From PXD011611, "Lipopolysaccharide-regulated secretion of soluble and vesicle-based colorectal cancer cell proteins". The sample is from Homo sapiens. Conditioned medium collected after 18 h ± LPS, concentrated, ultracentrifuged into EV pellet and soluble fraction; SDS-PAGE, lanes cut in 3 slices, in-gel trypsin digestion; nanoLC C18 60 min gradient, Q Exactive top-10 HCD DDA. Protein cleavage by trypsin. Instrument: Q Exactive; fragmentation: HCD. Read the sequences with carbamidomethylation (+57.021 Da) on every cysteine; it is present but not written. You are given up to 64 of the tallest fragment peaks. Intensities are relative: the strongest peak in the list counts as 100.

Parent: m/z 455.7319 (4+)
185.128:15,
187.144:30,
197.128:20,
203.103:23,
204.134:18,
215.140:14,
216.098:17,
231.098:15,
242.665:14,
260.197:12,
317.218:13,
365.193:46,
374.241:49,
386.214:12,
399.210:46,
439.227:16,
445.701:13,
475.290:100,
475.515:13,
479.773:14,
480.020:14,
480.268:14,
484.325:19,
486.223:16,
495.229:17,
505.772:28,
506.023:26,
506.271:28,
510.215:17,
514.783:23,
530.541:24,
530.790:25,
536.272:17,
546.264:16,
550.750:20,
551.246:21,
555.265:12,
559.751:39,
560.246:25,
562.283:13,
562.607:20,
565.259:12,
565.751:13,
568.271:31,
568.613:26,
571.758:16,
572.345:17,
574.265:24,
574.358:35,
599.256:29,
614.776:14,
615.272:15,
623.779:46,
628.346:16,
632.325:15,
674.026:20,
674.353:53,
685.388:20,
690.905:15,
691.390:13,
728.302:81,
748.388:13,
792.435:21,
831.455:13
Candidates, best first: {"VGTNNHGHTAEQVTGGIK": "90%"}
Calculated monoisotopic mass: 1818.8973 Da | Precursor error: +0.7 ppm | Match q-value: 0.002 | Taxon: Homo sapiens | Observed mass: 1818.898 Da
Marked peaks: y2 260.20, y3 317.22, y4 374.24, y5 475.29, y6 574.36, y8 831.46, b5 486.22, b10++ 495.23, b11++ 559.75, b12++ 623.78, y7-NH3 685.39, y11-NH3++ 562.28, b11-H2O++ 550.75, b11-NH3++ 551.25, b12-H2O++ 614.78, b12-NH3++ 615.27, int TGG 216.10